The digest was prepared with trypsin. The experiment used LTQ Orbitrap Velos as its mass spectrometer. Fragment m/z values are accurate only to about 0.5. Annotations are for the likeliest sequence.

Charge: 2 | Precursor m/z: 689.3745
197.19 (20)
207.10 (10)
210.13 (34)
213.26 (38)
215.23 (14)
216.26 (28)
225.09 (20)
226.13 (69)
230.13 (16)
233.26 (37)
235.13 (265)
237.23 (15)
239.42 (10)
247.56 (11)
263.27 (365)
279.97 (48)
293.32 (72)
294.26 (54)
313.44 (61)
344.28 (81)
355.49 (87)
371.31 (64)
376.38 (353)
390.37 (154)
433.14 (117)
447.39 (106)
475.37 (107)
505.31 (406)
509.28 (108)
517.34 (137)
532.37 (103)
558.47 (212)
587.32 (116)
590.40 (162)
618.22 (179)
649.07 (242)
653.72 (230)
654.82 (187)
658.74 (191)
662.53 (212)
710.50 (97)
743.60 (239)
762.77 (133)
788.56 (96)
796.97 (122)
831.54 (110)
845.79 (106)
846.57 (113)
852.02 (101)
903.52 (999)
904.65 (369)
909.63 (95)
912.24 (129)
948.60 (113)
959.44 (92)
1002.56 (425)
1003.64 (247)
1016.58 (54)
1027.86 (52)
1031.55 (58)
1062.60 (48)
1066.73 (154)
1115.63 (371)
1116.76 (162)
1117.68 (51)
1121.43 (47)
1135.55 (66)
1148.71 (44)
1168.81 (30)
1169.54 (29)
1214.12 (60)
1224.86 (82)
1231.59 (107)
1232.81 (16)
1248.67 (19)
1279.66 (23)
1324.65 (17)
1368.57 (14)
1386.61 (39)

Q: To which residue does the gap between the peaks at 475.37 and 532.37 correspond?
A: With a residue mass of 57.02, glycine (G) matches the gap of 57.00.

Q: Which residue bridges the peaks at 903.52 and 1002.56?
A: The residue mass of valine (V) is 99.07, which matches the gap of 99.04.

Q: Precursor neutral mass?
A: 1376.734 Da, where the mass equals 2 times (m/z − 1.00728).

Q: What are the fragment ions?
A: a2 235.13, b2 263.27, b3 376.38, y3 390.37, a4 447.39, b4 475.37, y4 505.31, b5 532.37, y10^2 558.47, y5 618.22, y7 846.57, y8 903.52, y8 isotope 904.65, y9 1002.56, y9 isotope 1003.64, y10 1115.63, y10 isotope 1116.76, b11 1231.59

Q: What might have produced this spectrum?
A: VYLVGDIIDGWK (99%)

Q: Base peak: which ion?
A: The peak at m/z 903.52 is the ion y8, which here means the last 8 residues (GDIIDGWK), charge 1+.

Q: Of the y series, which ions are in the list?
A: y3, y4, y5, y7, y8, y9 and y10.

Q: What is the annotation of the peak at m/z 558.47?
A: m/z 558.47 is labelled y10^2, which refers to the last 10 residues (LVGDIIDGWK), charge 2+.